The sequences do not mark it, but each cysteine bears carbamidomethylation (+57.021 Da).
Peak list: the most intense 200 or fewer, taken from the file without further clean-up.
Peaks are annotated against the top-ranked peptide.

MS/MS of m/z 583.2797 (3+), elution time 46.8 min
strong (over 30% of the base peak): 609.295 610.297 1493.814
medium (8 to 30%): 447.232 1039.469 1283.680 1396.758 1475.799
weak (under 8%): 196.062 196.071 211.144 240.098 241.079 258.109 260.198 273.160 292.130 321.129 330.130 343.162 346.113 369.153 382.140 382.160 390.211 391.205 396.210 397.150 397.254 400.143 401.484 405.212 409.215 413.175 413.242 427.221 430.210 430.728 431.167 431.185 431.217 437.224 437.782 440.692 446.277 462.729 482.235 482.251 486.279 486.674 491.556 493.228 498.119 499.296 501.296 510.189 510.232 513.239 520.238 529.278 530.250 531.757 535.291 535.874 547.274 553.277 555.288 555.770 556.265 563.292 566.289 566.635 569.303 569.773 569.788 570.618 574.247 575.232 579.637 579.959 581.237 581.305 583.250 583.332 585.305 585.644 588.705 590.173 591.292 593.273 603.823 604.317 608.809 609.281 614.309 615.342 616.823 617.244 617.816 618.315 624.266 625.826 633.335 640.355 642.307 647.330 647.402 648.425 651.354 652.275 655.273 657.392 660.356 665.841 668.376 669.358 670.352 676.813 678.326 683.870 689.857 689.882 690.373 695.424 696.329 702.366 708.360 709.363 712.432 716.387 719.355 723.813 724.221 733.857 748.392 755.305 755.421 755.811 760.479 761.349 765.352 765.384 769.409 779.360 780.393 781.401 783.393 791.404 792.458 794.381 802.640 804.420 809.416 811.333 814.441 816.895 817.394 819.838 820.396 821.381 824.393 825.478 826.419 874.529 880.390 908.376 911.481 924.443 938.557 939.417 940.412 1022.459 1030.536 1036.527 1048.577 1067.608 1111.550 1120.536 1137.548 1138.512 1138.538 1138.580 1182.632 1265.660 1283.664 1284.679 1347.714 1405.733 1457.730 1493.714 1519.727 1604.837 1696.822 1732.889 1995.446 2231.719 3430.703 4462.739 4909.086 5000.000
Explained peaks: 390.21 -> y4, 447.23 -> y5 +G, 709.36 -> y7 +VY, 824.39 -> y8 +D, 939.42 -> y9 +D, 397.15 -> b4, 510.23 -> b5 +I, 609.30 -> b6 +V, 696.33 -> b7 +S, 809.42 -> b8 +I, 405.21 -> b8^2, 924.44 -> b9 +D, 462.73 -> b9^2, 1039.47 -> b10 +D, 520.24 -> b10^2, 1138.54 -> b11 +V, 569.77 -> b11^2, 430.21 -> y5-NH3, 593.27 -> y6-NH3, 591.29 -> b6-H2O, 678.33 -> b7-H2O, 791.40 -> b8-H2O, 396.21 -> b8-H2O^2, 1120.54 -> b11-H2O, 642.31 -> b12-H2O^2, 369.15 -> a4, 482.24 -> a5, 581.31 -> a6, 330.13 -> int. DDV
Candidate: SGDHIVSIDDVYGGTGR 99%
Calculated mass: 1746.8173 Da; Intensity explained: 27%; Bond coverage: 10 of 16; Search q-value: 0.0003; Precursor neutral mass: 1746.817 Da

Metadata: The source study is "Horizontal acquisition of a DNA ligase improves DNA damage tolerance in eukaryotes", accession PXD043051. Sample species: Adineta vaga. Sample conditions: material: whole animal soluble protein extract. Digest: trypsin. These spectra were measured on timsTOF Pro.